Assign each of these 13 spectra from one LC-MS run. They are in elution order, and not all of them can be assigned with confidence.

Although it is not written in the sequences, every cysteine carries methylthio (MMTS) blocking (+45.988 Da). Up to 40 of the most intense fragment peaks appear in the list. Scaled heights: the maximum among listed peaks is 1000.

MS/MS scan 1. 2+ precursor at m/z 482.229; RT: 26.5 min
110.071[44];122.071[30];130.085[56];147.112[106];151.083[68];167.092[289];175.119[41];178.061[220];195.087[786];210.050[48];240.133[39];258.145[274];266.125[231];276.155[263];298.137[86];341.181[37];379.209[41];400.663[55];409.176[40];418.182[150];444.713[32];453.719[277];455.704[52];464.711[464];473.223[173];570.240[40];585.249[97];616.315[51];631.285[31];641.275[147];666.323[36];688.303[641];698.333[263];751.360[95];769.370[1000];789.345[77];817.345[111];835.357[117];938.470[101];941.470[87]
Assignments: 147.112 (y1); 276.155 (y2); 585.249 (y5); 698.333 (y6); 769.370 (y7); 453.719 (y8++); 195.087 (b2); 266.125 (b3); 379.209 (b4); 688.303 (b7); 817.345 (b8); 409.176 (b8++); 130.085 (y1-NH3); 258.145 (y2-H2O); 751.360 (y7-H2O); 444.713 (y8-H2O++); 167.092 (a2); 789.345 (a8); 473.223 (parent-H2O++); 110.071 (immonium H)
Likeliest peptide: GHALTADEK with a sodium ion in place of a proton (+21.982 Da) (unlocalised), highly likely

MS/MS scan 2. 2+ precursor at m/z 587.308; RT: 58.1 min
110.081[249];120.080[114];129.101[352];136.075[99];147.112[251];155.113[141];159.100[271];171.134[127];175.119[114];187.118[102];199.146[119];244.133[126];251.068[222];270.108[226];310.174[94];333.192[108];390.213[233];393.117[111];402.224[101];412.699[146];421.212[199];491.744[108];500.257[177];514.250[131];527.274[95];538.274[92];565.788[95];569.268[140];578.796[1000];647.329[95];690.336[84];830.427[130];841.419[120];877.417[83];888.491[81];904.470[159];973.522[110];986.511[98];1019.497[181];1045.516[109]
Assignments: 147.112 (y1); 333.192 (y2); 390.213 (y3); 527.274 (y4); 690.336 (y5); 904.470 (y7); 1019.497 (y8); 647.329 (b5); 841.419 (b7); 421.212 (b7++); 514.250 (b8++); 129.101 (y1-H2O); 412.699 (b7-NH3++); 578.796 (parent-NH3++); 136.075 (immonium Y)
Likeliest peptide: (+26.02)-KDTLYHGWK, highly likely

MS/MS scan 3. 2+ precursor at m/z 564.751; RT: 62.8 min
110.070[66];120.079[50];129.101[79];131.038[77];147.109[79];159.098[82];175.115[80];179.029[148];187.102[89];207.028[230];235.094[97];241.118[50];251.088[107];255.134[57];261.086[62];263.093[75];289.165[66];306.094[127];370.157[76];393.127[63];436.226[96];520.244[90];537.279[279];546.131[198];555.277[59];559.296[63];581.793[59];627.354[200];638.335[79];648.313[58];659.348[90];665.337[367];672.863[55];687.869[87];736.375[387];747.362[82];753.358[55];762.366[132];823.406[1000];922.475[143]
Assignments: 289.165 (y2); 436.226 (y3); 537.279 (y4); 665.337 (y5); 736.375 (y6); 823.406 (y7); 922.475 (y8); 207.028 (b2); 306.094 (b3); 393.127 (b4); 648.313 (y5-NH3); 179.029 (a2); 120.079 (immonium F)
Likeliest peptide: GCVSAQTFNR, almost certain

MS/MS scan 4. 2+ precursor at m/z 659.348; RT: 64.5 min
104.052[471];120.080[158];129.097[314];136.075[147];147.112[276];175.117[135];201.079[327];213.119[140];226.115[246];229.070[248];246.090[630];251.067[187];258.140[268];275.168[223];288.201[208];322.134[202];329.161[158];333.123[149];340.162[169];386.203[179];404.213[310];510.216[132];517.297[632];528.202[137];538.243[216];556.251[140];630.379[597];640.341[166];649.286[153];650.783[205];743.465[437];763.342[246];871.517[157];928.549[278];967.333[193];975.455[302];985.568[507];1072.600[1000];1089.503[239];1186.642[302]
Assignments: 147.112 (y1); 275.168 (y2); 404.213 (y3); 517.297 (y4); 630.379 (y5); 743.465 (y6); 871.517 (y7); 928.549 (y8); 985.568 (y9); 1072.600 (y10); 1186.642 (y11); 246.090 (b2); 333.123 (b3); 386.203 (y3-H2O); 104.052 (immonium M)
Likeliest peptide: MNSGGQIILQ(+0.98)QK, highly likely or MNSGGQIILQQ(+0.98)K, less likely
Too few site-determining ions to place the modification firmly.

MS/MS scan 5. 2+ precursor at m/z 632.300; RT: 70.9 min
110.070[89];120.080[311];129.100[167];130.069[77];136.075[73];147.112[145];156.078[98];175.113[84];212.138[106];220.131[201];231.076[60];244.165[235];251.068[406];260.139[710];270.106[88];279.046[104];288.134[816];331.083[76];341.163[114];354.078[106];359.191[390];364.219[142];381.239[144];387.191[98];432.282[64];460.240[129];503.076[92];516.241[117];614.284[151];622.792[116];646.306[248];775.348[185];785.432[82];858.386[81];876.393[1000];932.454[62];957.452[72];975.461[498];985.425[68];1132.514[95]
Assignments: no ion series assigned
Likeliest peptide: no peptide assigned

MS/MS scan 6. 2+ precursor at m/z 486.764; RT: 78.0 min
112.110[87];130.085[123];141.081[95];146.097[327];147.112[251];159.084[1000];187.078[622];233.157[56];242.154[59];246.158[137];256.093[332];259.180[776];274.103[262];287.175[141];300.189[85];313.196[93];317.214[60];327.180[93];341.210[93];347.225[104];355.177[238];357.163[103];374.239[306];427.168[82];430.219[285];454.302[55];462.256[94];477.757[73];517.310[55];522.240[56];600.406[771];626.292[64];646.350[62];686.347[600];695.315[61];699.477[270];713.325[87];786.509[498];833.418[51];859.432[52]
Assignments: 147.112 (y1); 347.225 (y3); 462.256 (y4); 686.347 (y6); 833.418 (y7); 287.175 (b2); 626.292 (b5); 713.325 (b6); 357.163 (b6++); 130.085 (y1-NH3); 695.315 (b6-H2O); 112.110 (a1); 259.180 (a2); 477.757 (parent-H2O++)
Likeliest peptide: (+26.02)-LFSHDSLK, about even

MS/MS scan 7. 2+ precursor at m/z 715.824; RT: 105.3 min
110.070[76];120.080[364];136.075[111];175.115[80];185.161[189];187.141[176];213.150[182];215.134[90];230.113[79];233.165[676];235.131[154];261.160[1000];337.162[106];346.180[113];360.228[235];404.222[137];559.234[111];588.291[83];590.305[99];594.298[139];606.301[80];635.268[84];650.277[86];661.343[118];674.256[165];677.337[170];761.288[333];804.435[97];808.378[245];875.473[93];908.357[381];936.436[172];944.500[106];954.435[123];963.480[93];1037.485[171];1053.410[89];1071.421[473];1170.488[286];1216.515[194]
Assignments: 559.234 (y6); 674.256 (y7); 761.288 (y8); 908.357 (y9); 1071.421 (y10); 1170.488 (y11); 261.160 (b2); 360.228 (b3); 1053.410 (y10-H2O); 650.277 (y12-H2O++); 233.165 (a2); 110.070 (immonium H); 120.080 (immonium F); 136.075 (immonium Y)
Likeliest peptide: IFVYFSDHGGTGM, almost certain

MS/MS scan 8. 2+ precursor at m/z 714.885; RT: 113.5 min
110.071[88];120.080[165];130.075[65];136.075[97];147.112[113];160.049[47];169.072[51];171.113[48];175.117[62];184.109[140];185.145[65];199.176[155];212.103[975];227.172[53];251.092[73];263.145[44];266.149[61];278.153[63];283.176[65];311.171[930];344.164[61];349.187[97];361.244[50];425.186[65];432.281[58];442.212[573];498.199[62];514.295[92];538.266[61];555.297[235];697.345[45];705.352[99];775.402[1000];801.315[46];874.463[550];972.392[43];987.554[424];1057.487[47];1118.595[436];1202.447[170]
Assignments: 147.112 (y1); 361.244 (y3); 432.281 (y4); 775.402 (y7); 874.463 (y8); 987.554 (y9); 1118.595 (y10); 212.103 (b2); 311.171 (b3); 442.212 (b4); 555.297 (b5); 425.186 (b4-NH3); 538.266 (b5-NH3); 184.109 (a2); 283.176 (a3)
Likeliest peptide: (+26.02)-ANVMLVPMDATIK, highly likely

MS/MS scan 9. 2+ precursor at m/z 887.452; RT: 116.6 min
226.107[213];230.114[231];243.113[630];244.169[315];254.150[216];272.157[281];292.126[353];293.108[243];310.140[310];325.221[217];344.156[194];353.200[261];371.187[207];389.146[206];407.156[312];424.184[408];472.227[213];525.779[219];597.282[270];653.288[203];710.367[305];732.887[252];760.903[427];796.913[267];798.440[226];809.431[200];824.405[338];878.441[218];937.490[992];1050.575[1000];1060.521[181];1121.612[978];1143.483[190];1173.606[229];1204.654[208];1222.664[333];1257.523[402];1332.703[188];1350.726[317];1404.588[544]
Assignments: 310.140 (y2); 424.184 (y3); 653.288 (y5); 597.282 (b6); 710.367 (b7); 824.405 (b8); 937.490 (b9); 1050.575 (b10); 1121.612 (b11); 1222.664 (b12); 1350.726 (b13); 732.887 (b14++); 796.913 (b15++); 407.156 (y3-NH3); 1204.654 (b12-H2O); 1332.703 (b13-H2O); 878.441 (parent-H2O++); 230.114 (int(TQ)); 344.156 (int(TQN))
Likeliest peptide: GAPSHFLNILATQNQY, almost certain

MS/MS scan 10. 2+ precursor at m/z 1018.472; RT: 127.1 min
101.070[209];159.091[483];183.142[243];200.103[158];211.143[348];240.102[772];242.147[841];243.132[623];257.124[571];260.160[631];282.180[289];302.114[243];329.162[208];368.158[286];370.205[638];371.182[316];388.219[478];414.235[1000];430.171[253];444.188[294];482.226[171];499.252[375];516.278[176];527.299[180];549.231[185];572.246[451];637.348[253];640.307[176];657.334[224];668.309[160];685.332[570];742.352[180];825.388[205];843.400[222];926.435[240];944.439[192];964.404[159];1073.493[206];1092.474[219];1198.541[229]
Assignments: 260.160 (y2); 388.219 (y3); 516.278 (y4); 329.162 (b3); 444.188 (b4); 572.246 (b5); 685.332 (b6); 742.352 (b7); 843.400 (b8); 944.439 (b9); 242.147 (y2-H2O); 243.132 (y2-NH3); 370.205 (y3-H2O); 499.252 (y4-NH3); 668.309 (b6-NH3); 825.388 (b8-H2O); 926.435 (b9-H2O); 657.334 (a6); 200.103 (int(AQ)); 257.124 (int(QQ)); 302.114 (int(WD)); 430.171 (int(WDQ)); 101.070 (immonium Q); 159.091 (immonium W)
Likeliest peptide: AAWDQLGTTFNDEAQQQL, almost certain

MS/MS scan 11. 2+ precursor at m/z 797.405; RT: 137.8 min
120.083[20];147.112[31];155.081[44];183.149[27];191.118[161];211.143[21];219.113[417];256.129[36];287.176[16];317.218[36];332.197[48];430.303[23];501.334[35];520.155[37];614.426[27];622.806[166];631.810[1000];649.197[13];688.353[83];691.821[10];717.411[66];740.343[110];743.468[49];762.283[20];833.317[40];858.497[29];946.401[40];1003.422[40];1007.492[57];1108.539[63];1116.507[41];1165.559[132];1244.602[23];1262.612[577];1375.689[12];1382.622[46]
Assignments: 147.112 (y1); 317.218 (y3); 430.303 (y4); 501.334 (y5); 614.426 (y6); 743.468 (y7); 858.497 (y8); 1007.492 (y9); 1108.539 (y10); 1165.559 (y11); 1262.612 (y12); 631.810 (y12++); 1375.689 (y13); 688.353 (y13++); 219.113 (b2); 332.197 (b3); 1244.602 (y12-H2O); 622.806 (y12-H2O++); 191.118 (a2); 155.081 (int(PG)); 183.149 (int(IP-CO)); 211.143 (int(IP)); 256.129 (int(PGT)); 520.155 (int(PGTCD)); 649.197 (int(PGTCDE)); 120.083 (immonium F)
Likeliest peptide: AFIPGTCDELALGIK, almost certain

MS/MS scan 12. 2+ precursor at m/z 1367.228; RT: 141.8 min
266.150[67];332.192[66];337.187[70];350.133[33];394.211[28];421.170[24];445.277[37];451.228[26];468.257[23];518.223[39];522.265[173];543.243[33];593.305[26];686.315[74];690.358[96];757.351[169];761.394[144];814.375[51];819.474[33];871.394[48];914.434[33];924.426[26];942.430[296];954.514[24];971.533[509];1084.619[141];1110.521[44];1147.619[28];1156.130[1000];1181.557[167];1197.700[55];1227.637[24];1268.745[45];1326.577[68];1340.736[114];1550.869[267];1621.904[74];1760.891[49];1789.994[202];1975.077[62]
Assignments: 332.192 (y3); 445.277 (y4); 690.358 (y6); 761.394 (y7); 971.533 (y9); 1084.619 (y10); 1197.700 (y11); 1268.745 (y12); 1550.869 (y15); 1621.904 (y16); 1789.994 (y18); 1975.077 (y21); 1156.130 (y25++); 350.133 (b3); 421.170 (b4); 518.223 (b5); 686.315 (b7); 757.351 (b8); 814.375 (b9); 871.394 (b10); 942.430 (b11); 1110.521 (b13); 1181.557 (b14); 1760.891 (b20); 954.514 (y9-NH3); 1147.619 (y25-NH3++); 924.426 (b11-H2O); 914.434 (a11); 266.150 (int(APP)); 337.187 (int(APPA)); 394.211 (int(PPAAG)); 451.228 (int(PAAPN)); 522.265 (int(PAAPNA))
Likeliest peptide: YEGAPPAAGGAPAAPNAALLPLANMIQGK at M+2, highly likely

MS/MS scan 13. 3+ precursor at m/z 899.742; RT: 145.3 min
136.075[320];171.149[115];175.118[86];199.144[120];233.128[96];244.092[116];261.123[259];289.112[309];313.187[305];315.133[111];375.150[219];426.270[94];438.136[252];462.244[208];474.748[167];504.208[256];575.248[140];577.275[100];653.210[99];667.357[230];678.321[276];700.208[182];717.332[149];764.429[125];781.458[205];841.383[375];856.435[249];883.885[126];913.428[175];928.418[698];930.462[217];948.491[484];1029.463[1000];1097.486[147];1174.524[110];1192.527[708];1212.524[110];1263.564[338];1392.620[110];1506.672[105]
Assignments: 175.118 (y1); 462.244 (y3); 577.275 (y4); 678.321 (y5); 841.383 (y6); 928.418 (y7); 1029.463 (y8); 1192.527 (y9); 1263.564 (y10); 1392.620 (y11); 1506.672 (y12); 883.885 (y14++); 199.144 (b2); 313.187 (b3); 426.270 (b4); 781.458 (b7); 930.462 (b8); 1174.524 (y9-H2O); 764.429 (b7-NH3); 913.428 (b8-NH3); 171.149 (a2); 233.128 (int(PY-CO)); 244.092 (int(NE)); 261.123 (int(PY)); 504.208 (int(PYNE)); 575.248 (int(PYNEA)); 136.075 (immonium Y)
Likeliest peptide: VVNLNQLCPYNEAYTSYTDWTR at M+1, almost certain

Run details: Source species: Heligmosomoides polygyrus bakeri. Recorded for this sample: material: excretory-secretory products; time: L4 stage (6 days post infection). Protease used: trypsin. Instrument for these spectra: LTQ Orbitrap Elite.